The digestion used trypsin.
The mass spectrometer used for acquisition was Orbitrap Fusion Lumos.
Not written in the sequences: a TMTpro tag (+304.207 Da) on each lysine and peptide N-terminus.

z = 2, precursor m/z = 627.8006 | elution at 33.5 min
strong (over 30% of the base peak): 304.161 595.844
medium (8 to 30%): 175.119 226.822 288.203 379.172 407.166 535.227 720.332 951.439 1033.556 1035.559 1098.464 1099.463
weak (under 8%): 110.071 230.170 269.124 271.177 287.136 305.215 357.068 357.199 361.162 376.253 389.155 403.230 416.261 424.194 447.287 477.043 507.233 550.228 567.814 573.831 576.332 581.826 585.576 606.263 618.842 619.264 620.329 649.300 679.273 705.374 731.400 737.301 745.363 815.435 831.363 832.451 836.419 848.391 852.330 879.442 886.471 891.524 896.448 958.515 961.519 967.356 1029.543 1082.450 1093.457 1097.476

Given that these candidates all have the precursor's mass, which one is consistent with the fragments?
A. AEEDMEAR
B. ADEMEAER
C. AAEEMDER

The answer is AAEEMDER, option C. Ion matches (b and y): 2 for A, 5 for B and 10 for C.

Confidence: very high, 99%
Fragment ions: y1 (175.119), y2 (304.161), y4 (550.228), y5 (679.273), b1 (376.253), b2 (447.287), b3 (576.332), b4 (705.374), b5 (836.419), b6 (951.439), y2-NH3 (287.136), intact tag (305.215)